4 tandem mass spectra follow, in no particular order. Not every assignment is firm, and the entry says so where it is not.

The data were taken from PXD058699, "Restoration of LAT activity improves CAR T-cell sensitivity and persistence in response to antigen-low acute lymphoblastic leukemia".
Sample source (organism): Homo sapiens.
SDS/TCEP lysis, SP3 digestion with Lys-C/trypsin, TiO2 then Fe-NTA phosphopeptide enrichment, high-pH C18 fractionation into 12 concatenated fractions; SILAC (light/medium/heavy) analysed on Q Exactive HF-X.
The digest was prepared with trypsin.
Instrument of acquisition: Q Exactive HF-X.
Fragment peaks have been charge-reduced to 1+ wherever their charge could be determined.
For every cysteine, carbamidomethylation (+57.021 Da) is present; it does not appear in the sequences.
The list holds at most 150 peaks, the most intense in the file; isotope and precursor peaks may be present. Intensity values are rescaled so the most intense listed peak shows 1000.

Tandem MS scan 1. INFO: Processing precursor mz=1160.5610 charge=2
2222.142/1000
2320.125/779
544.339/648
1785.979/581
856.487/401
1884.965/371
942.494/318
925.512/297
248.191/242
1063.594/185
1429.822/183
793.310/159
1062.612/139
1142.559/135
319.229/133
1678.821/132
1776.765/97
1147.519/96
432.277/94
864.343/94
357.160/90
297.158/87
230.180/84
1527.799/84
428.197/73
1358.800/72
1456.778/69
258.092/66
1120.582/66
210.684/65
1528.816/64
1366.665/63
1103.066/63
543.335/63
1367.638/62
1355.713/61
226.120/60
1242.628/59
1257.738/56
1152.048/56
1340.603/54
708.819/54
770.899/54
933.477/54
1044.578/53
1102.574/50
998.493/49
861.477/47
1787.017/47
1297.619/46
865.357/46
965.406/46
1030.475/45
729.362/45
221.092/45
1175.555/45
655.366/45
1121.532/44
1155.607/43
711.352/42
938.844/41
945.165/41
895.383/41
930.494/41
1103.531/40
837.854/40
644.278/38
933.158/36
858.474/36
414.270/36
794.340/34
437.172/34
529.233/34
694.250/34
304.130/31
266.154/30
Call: GYTDPCVATSLK[Label:2H(4)]S[Phospho]PSQPQAPK[Label:2H(4)]
P(correct): 99%
Theoretical neutral mass: 2319.1058 Da
From protein: Hematopoietic SH2 domain-containing protein (HSH2D, Q96JZ2)
Residues the ladder does not order: G1-Y2, T3-D4, P5-C6, S10-L11, P14-Q16, P17-Q18, P20-K21
Peak labels:
ion	m/z
precursor+	2320.125
y(5)+	544.339
y(17)-H3PO4+	1785.979
y(8)+	856.487
y(17)++	942.494
y(9)-H3PO4+	925.512
y(2)+	248.191
y(14)-H3PO4+	1429.822
b(7)+	793.310
y(3)+	319.229
b(16)-H3PO4+	1678.821
b(16)+	1776.765
b(11)-H2O+	1147.519
b(8)+	864.343
PCV internal	357.160
PQA internal	297.158
y(2)-H2O+	230.180
y(14)+	1527.799
PCVA internal	428.197
y(13)-H3PO4+	1358.800
y(13)+	1456.778
PC internal	258.092
b(13)-H3PO4+	1366.665
y(12)+	1355.713
QP internal	226.120
y(12)-H3PO4+	1257.738
precursor-NH3++	1152.048
y(17)-H2O++	933.477
b(12)+	1297.619
b(9)+	965.406
b(2)+	221.092
y(6)-NH3+	655.366
y(10)+	1155.607
b(4)+	437.172
b(6)+	694.250
b(3)-H2O+	304.130

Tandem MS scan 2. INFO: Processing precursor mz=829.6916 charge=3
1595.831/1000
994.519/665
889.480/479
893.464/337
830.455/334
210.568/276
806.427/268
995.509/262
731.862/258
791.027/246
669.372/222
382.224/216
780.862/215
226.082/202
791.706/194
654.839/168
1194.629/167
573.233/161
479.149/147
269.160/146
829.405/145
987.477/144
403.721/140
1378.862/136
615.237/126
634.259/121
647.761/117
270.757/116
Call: QNS[Phospho]S[Phospho]DSISSLNSITSHSSIGSSK[Label:2H(4)]
P(correct): 15%
Other possibilities: QNS[Phospho]SDS[Phospho]ISSLNSITSHSSIGSSK[Label:2H(4)] 15%; QNS[Phospho]SDSIS[Phospho]SLNSITSHSSIGSSK[Label:2H(4)] 10%; QNSS[Phospho]DS[Phospho]ISSLNSITSHSSIGSSK[Label:2H(4)] 10%
Same sequence; the site is what is uncertain.
Peak labels for the first candidate:
ion	m/z
y(16)+	1595.831
y(10)+	994.519
y(9)+	893.464
y(8)+	806.427
y(7)+	669.372
y(4)+	382.224
b(2)-NH3+	226.082
y(13)++	654.839
y(12)+	1194.629
y(8)++	403.721

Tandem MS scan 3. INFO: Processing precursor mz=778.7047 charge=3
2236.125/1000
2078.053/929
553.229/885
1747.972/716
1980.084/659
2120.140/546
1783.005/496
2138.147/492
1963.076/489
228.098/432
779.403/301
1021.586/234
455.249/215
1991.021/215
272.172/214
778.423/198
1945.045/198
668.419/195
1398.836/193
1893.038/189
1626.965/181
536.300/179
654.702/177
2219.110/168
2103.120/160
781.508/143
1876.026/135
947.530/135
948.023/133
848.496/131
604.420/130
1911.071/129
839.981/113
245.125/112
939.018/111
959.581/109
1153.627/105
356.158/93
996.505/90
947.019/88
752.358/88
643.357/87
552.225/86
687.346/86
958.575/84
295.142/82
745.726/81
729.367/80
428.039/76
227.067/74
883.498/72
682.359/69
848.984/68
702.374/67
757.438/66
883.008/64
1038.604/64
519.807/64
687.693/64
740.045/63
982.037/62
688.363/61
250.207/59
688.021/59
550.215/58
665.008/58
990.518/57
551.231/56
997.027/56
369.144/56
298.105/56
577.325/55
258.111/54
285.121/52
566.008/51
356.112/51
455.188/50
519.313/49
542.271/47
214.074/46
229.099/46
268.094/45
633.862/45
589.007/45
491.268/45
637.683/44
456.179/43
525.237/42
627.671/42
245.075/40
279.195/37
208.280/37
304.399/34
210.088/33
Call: S[Phospho]ASQSS[Phospho]LDK[Label:2H(4)]LDQELK[Label:2H(4)]EQQK[Label:2H(4)]
P(correct): 80%
Other possibilities: SAS[Phospho]QSS[Phospho]LDK[Label:2H(4)]LDQELK[Label:2H(4)]EQQK[Label:2H(4)] 10%
Same sequence; the site is what is uncertain.
From protein: C-Jun-amino-terminal kinase-interacting protein 4 (SPAG9, O60271)
Peak labels for the first candidate:
ion	m/z
y(17)-H2O+	2078.053
y(15)-H3PO4+	1783.005
b(3)-H3PO4+	228.098
y(8)-NH3+	1021.586
y(16)-H2O+	1991.021
y(5)+	668.419
y(11)+	1398.836
y(13)+	1626.965
y(4)+	536.300
y(6)+	781.508
y(14)-H3PO4++	848.496
y(16)-H3PO4+	1911.071
y(9)+	1153.627
b(4)-H3PO4+	356.158
y(16)-NH3++	996.505
y(12)++	757.438
y(8)+	1038.604
y(8)++	519.807
y(9)++	577.325
b(3)-H3PO4+ M+1	229.099
y(10)++	633.862
y(2)+	279.195

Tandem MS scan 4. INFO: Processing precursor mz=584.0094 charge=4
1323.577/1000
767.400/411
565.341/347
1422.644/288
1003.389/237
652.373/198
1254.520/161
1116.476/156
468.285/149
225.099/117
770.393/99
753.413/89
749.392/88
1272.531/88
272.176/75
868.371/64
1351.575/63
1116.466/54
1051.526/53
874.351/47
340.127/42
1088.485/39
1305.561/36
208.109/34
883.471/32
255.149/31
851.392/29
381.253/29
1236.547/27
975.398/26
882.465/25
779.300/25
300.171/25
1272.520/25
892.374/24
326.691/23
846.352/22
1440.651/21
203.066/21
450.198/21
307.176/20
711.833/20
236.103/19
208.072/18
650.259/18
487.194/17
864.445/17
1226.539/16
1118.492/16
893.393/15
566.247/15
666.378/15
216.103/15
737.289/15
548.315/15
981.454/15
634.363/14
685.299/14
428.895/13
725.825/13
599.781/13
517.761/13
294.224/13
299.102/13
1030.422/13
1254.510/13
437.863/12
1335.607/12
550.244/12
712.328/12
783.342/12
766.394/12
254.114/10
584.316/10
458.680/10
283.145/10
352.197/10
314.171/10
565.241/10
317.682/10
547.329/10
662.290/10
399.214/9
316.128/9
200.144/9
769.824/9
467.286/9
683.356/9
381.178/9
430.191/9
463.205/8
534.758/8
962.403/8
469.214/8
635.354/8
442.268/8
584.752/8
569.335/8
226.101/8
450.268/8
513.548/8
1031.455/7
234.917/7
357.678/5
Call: SHDFYSHELSS[Phospho]PVDSPSSLR[Label:13C(6)]
P(correct): 70%
Other possibilities: SHDFYSHELS[Phospho]SPVDSPSSLR[Label:13C(6)] 25%
Same sequence; the site is what is uncertain.
From protein: Mitogen-activated protein kinase kinase kinase 1 (MAP3K1, Q13233)
Peak labels for the first candidate:
ion	m/z
y(7)+	767.400
y(5)+	565.341
b(8)+	1003.389
y(6)+	652.373
b(9)+	1116.476
y(4)+	468.285
b(2)+	225.099
y(7)-H2O+	749.392
b(11)-H3PO4+	1272.531
b(7)+	874.351
b(3)+	340.127
a(9)+	1088.485
y(3)+	381.253
a(8)+	975.398
y(6)++	326.691
a(7)+	846.352
DS internal	203.066
b(5)+	650.259
b(4)+	487.194
b(6)+	737.289
y(5)-NH3+	548.315
y(6)-H2O+	634.363
b(12)-H3PO4++	685.299
y(2)+	294.224
y(6)-H2O++	317.682
y(5)-H2O+	547.329
y(6)-NH3+	635.354
b(2)+ M+1	226.101